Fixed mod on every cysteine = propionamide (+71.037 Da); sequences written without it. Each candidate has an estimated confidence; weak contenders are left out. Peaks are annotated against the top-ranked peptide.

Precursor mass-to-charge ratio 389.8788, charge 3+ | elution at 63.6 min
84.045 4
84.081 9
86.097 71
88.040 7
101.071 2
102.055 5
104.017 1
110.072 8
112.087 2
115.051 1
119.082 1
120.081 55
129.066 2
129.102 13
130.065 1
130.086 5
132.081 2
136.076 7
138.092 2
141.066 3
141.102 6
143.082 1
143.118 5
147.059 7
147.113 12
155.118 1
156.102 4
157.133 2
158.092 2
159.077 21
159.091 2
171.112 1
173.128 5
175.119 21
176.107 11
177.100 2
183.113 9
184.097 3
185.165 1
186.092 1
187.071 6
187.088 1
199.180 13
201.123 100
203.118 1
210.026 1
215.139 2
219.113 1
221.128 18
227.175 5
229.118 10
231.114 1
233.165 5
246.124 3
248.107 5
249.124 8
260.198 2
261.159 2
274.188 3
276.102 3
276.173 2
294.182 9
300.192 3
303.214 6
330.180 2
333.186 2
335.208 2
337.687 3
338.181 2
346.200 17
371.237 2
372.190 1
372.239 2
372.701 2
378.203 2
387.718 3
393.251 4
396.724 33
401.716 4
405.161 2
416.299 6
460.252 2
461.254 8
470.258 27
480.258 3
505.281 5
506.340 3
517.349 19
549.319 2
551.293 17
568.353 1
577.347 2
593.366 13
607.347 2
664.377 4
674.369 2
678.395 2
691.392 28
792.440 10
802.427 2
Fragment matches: y1+ = 175.12, y2+ = 303.21, y3+ = 416.30, y4+ = 517.35, y5+ = 691.39, y5++ = 346.20, y6+ = 792.44, y6++ = 396.72, y7++ = 470.26, b2+ = 229.12, y1-NH3+ = 158.09, y5-NH3+ = 674.37, y5-NH3++ = 337.69, y6-H2O++ = 387.72, y7-H2O++ = 461.25, a1+ = 88.04, a2+ = 201.12, internal-TI = 215.14, internal-FT-CO = 221.13, internal-FT-H2O = 231.11, internal-LF-CO = 233.17, internal-TC-CO = 248.11, internal-FT = 249.12, internal-LF = 261.16, internal-TC = 276.10, K-NH3 immonium = 84.08, L/I immonium = 86.10, R-NH3 immonium = 112.09, F immonium = 120.08
Peptide: DLFTCTIKR (prob. 0.99)
Mods: only the fixed ones
Monoisotopic mass: 1166.6118 Da
Precursor mass error: +2.4 ppm
Explained intensity: 63%
Cleavages seen: 7 of 8
Protein: Cullin-associated NEDD8-dissociated protein 1 (CAND1, Q86VP6)
Protein positions: 567-575
Organism: Homo sapiens

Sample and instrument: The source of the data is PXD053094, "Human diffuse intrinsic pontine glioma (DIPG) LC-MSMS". The biological source of the sample is Homo sapiens. Sample conditions: material: anti-Flag immunoprecipitate from whole-cell lysate; extract: Flag affinity pull-down, SDS-PAGE gel bands. Digestion protease: trypsin. The mass spectrometer used was Q Exactive HF, with HCD as the fragmentation method.